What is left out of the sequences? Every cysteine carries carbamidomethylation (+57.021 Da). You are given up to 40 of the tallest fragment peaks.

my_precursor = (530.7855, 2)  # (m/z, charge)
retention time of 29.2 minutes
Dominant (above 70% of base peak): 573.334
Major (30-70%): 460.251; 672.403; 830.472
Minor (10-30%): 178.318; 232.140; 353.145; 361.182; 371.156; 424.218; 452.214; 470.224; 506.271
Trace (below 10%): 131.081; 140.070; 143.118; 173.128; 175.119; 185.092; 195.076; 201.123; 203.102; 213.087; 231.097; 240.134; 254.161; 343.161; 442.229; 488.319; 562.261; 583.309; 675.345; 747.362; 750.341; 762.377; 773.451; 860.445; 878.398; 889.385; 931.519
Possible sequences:
  ETGTVLVEGR (99%)
Formula: C44H77N13O17; Theoretical neutral mass: 1059.5560 Da; Bonds covered: 9 of 9; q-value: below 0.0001; Measured neutral mass: 1059.556 Da; Order not shown by the fragments: none
What each peak is: 173.128: TV-CO internal; 175.119: y1; 201.123: TV internal; 203.102: a2; 213.087: b2-H2O; 231.097: b2; 232.140: y2; 361.182: y3; 371.156: b4-H2O; 460.251: y4; 470.224: b5-H2O; 573.334: y5; 583.309: b6-H2O; 672.403: y6; 773.451: y7; 830.472: y8; 931.519: y9
Likely interfering peptide: LAQEDPSFR [z=2] - 442.229: b4; 506.271: y4; 750.341: y6; 878.398: y7

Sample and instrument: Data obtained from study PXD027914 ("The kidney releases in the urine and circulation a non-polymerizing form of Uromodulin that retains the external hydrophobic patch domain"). Sample conditions: organism: Homo sapiens; method: Orbitrap Fusion Lumos, trypsin digest, EThcD. Proteins were digested with trypsin. Peptides were fragmented with HCD.